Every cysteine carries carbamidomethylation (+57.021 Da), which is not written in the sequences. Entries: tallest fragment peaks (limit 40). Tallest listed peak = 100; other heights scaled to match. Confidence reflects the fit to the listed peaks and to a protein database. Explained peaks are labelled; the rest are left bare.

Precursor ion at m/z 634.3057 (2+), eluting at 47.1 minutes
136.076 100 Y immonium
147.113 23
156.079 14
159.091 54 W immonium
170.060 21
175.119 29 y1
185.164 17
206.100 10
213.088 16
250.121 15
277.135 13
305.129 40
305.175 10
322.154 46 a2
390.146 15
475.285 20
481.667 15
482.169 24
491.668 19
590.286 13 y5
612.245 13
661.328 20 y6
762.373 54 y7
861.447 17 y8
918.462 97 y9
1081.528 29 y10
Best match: WYGVTAEQSAR
Assignment confidence: high
Modified residues: none; Molecular formula: C56H82N16O18; Calculated mass: 1266.5993 Da; Intensity explained: 62%; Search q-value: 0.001; Protein's organism: Cupriavidus metallidurans

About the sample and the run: Species: Cupriavidus metallidurans CH34. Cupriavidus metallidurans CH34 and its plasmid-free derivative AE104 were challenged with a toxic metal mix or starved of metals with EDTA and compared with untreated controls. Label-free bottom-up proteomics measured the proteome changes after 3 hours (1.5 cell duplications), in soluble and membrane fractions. The sample: medium: Tris-buffered mineral salt medium with sodium gluconate. Cleaved with trypsin. Recorded with HCD fragmentation (instrument: Orbitrap Exploris 480).